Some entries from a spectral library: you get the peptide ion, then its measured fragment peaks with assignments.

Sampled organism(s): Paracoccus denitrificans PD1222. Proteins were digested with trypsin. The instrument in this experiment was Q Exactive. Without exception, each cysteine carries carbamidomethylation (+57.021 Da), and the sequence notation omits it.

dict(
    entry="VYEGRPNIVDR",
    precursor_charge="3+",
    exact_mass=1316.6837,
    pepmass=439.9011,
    ms2=[(102.06, 24, "E immonium"), (112.09, 51, "R-NH3 immonium"), (115.09, 41), (120.08, 26), (129.10, 60), (136.08, 999, "Y immonium"), (143.12, 93), (145.06, 44), (147.11, 28), (158.09, 34, "y1-NH3"), (159.08, 24), (171.11, 20), (173.06, 77), (173.13, 39), (175.12, 467, "y1"), (185.17, 403, "internal IV-CO"), (189.09, 20), (193.10, 44), (197.10, 29), (212.10, 22, "internal PN"), (213.09, 34), (213.16, 77, "internal IV"), (214.13, 20, "internal GR"), (217.08, 19), (226.12, 25), (230.08, 54), (235.14, 409, "a2"), (260.20, 55), (263.14, 63, "b2"), (265.12, 58, "internal YE-CO"), (273.12, 41, "y2-NH3"), (288.20, 27), (290.15, 24, "y2"), (293.11, 33, "internal YE"), (308.13, 22), (343.17, 42, "b6-NH3^2"), (357.20, 41, "y6^2"), (365.15, 27), (387.15, 31), (389.21, 32, "y3"), (405.16, 41), (416.26, 55), (463.76, 390, "y8^2"), (480.27, 40), (487.30, 196), (506.24, 26, "internal YEGR"), (519.28, 100, "y9-H2O^2"), (528.28, 774, "y9^2"), (591.80, 23), (601.31, 30, "y10-NH3^2"), (609.82, 685, "y10^2"), (633.34, 26), (650.36, 52), (664.35, 102), (665.35, 302), (680.34, 27), (707.39, 72), (713.39, 135, "y6"), (752.41, 20), (764.40, 27), (778.44, 56), (881.45, 68), (909.49, 28, "y8-NH3"), (1044.51, 63)]
)
Reliability: 0.99

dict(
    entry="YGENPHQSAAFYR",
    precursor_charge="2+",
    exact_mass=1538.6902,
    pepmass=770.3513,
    ms2=[(110.07, 82, "H immonium"), (129.10, 48), (136.08, 322, "Y immonium"), (158.09, 38, "y1-NH3"), (166.06, 41), (175.12, 330, "y1"), (193.10, 44, "a2"), (207.12, 105, "internal PH-CO"), (218.15, 36), (221.09, 305, "b2"), (226.08, 103, "internal EN-H2O"), (227.07, 27), (233.09, 48), (235.12, 350, "internal PH"), (244.09, 118, "internal EN"), (266.13, 32, "internal HQ"), (273.09, 32), (301.11, 138, "internal GEN"), (321.16, 92, "y2-NH3"), (338.18, 43, "y2"), (349.16, 32, "internal NPH"), (350.14, 251, "b3"), (363.18, 106, "internal PHQ"), (365.22, 45), (419.15, 42), (436.18, 45, "a4"), (447.15, 47, "b4-NH3"), (464.18, 244, "b4"), (485.25, 125, "y3"), (490.24, 574, "y8^2"), (494.18, 29), (495.23, 113), (529.76, 32, "y9-H2O^2"), (530.26, 130, "y9-NH3^2"), (538.77, 532, "y9^2"), (556.29, 135, "y4"), (578.76, 33), (587.28, 47, "y10-NH3^2"), (627.32, 145, "y5"), (670.29, 94, "a6"), (680.30, 38, "y12-NH3^2"), (681.26, 101, "b6-NH3"), (688.82, 176, "y12^2"), (694.30, 93), (698.30, 164, "b6"), (714.36, 677, "y6"), (753.33, 47), (761.84, 260, "prec-NH3^2"), (809.32, 42, "b7-NH3"), (825.39, 125, "y7-NH3"), (826.36, 121, "b7"), (842.42, 774, "y7"), (979.48, 388, "y8"), (1055.46, 40, "b10"), (1076.53, 999, "y9"), (1190.57, 39, "y10"), (1191.56, 49)]
)
Reliability: 0.99

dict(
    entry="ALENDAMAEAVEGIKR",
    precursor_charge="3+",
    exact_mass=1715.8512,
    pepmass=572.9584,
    ms2=[(120.08, 155), (129.10, 305), (130.09, 53), (136.08, 376), (143.12, 88, "internal AV-CO"), (147.11, 146), (157.13, 999, "a2"), (159.08, 57, "internal DA-CO"), (169.13, 96), (171.11, 120, "internal AV"), (175.09, 53, "internal AM-CO"), (175.12, 229, "y1"), (185.13, 389, "b2"), (187.07, 34, "internal DA"), (201.09, 81, "internal AE"), (203.08, 78, "internal AM"), (215.14, 75, "internal LE-CO"), (217.14, 58), (226.08, 96, "internal EN-H2O"), (226.16, 139), (230.08, 109, "internal ND"), (234.15, 33), (243.13, 33, "internal LE"), (244.09, 34, "internal EN"), (244.17, 420), (262.09, 35), (274.12, 35, "internal AMA"), (301.11, 187, "internal NDA"), (303.21, 55, "y2"), (322.19, 118), (341.11, 171, "internal END-H2O"), (357.25, 68), (359.12, 62, "internal END"), (375.17, 74), (412.14, 109), (413.14, 65), (422.25, 137), (430.16, 64, "internal ENDA"), (460.29, 57), (473.32, 188, "y4"), (486.78, 101, "y9^2"), (546.30, 32), (552.30, 81, "y10^2"), (567.39, 81), (602.36, 216, "y5"), (607.32, 77), (618.35, 94), (645.34, 53, "y12^2"), (659.39, 85), (701.43, 149, "y6"), (738.36, 32), (746.44, 36), (758.36, 31, "y14-NH3^2"), (766.88, 52, "y14^2"), (771.37, 50), (772.47, 322, "y7"), (776.41, 33), (875.34, 287), (901.51, 260, "y8"), (972.55, 392, "y9"), (975.52, 35), (982.44, 60), (1032.55, 163), (1103.58, 132, "y10")]
)
Reliability: 0.99

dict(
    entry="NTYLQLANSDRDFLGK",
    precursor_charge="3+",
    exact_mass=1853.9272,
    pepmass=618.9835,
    ms2=[(129.07, 151), (129.10, 201, "y1-H2O"), (130.09, 104, "y1-NH3"), (136.08, 661, "Y immonium"), (143.08, 260), (147.11, 177, "y1"), (157.13, 341, "internal LA-CO"), (171.08, 275), (175.12, 63), (185.13, 181, "internal LA"), (186.12, 85, "y2-H2O"), (188.10, 456, "a2"), (198.09, 169, "b2-H2O"), (199.11, 284), (204.13, 462, "y2"), (214.15, 110, "internal LQ-CO"), (216.10, 389, "b2"), (227.10, 523), (237.12, 156, "internal TY-CO"), (242.15, 258, "internal LQ"), (249.12, 80), (249.16, 234, "internal YL-CO"), (265.12, 76, "internal TY"), (277.12, 83), (277.16, 89, "internal YL"), (317.22, 107, "y3"), (333.16, 103), (334.14, 125), (342.20, 107), (361.15, 151, "b3-H2O"), (362.13, 76, "b3-NH3"), (379.16, 136, "b3"), (405.21, 136, "internal YLQ"), (464.29, 96, "y4"), (501.27, 257), (517.26, 89, "y9-H2O^2"), (525.77, 280), (526.27, 999), (561.78, 163, "y10^2"), (595.32, 82), (596.32, 145), (598.31, 63), (614.35, 71), (673.35, 139, "y12-H2O^2"), (673.84, 289, "y12-NH3^2"), (682.35, 310, "y12^2"), (710.35, 113), (711.35, 179), (712.35, 189), (735.42, 89, "y6"), (738.89, 397, "y13^2"), (777.41, 160), (820.43, 195, "y14^2"), (823.43, 122), (824.43, 302), (825.44, 381), (906.46, 97), (937.48, 101, "y8"), (953.48, 136), (954.48, 230), (1050.53, 127), (1051.53, 516, "y9"), (1122.55, 280, "y10"), (1235.64, 243, "y11")]
)
Reliability: 0.99

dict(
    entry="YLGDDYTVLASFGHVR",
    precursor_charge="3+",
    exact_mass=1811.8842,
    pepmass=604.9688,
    ms2=[(129.10, 33), (136.08, 999, "Y immonium"), (155.08, 56), (157.13, 31), (171.15, 30), (173.13, 41, "internal TV-CO"), (175.12, 158, "y1"), (199.18, 269), (201.12, 48, "internal TV"), (219.08, 38), (225.10, 31), (226.12, 37), (227.18, 449), (242.15, 34), (247.08, 242), (247.13, 134), (249.07, 35), (249.16, 552, "a2"), (251.10, 36), (274.19, 31, "y2"), (277.15, 86, "b2"), (288.08, 88, "internal GDD"), (290.15, 76), (314.20, 31), (359.22, 36), (360.16, 34), (361.16, 47), (362.13, 35), (378.17, 116), (379.17, 149), (380.17, 28), (401.17, 29, "internal LGDD"), (406.71, 57), (423.15, 38), (463.25, 38), (468.27, 109, "y4"), (473.24, 26), (474.25, 75), (484.33, 42), (484.77, 57, "y9-NH3^2"), (492.26, 28), (493.28, 214, "y9^2"), (534.18, 37), (552.19, 36), (555.36, 46), (577.22, 141), (615.33, 86, "y5"), (633.25, 45), (684.41, 33), (690.31, 82), (702.37, 273, "y6"), (743.42, 39), (761.34, 92), (773.41, 384, "y7"), (812.40, 72), (830.42, 64), (831.47, 38), (874.42, 35), (886.49, 349, "y8"), (943.50, 93), (968.53, 99, "y9-NH3"), (985.56, 192, "y9"), (1086.61, 100, "y10"), (1127.62, 37)]
)
Reliability: 0.99

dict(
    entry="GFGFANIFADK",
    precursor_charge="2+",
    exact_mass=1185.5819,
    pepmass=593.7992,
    ms2=[(84.05, 36), (84.08, 29, "K-NH3 immonium"), (86.10, 456, "L/I immonium"), (88.33, 18), (91.06, 27), (102.06, 67), (104.05, 27), (110.07, 128), (120.08, 738, "F immonium"), (120.09, 35), (129.10, 112, "y1-H2O"), (130.09, 33, "y1-NH3"), (136.08, 116), (147.11, 91, "y1"), (157.13, 26), (159.09, 24), (167.06, 24), (175.12, 69), (177.10, 999, "a2"), (185.16, 77), (186.09, 27, "internal AN"), (200.10, 30), (205.10, 340, "b2"), (218.15, 27), (227.17, 38), (237.13, 25), (239.10, 103), (246.16, 27), (262.12, 144, "b3"), (262.14, 57, "y2"), (285.01, 190), (299.06, 90), (299.17, 34, "internal ANI"), (325.15, 22), (333.18, 51, "y3"), (355.07, 315), (367.18, 30), (381.19, 37, "y7-NH3^2"), (424.22, 24), (480.24, 174, "y4"), (486.24, 21), (503.26, 30), (707.37, 103, "y6"), (778.41, 205, "y7"), (982.50, 212, "y9")]
)
Reliability: 0.99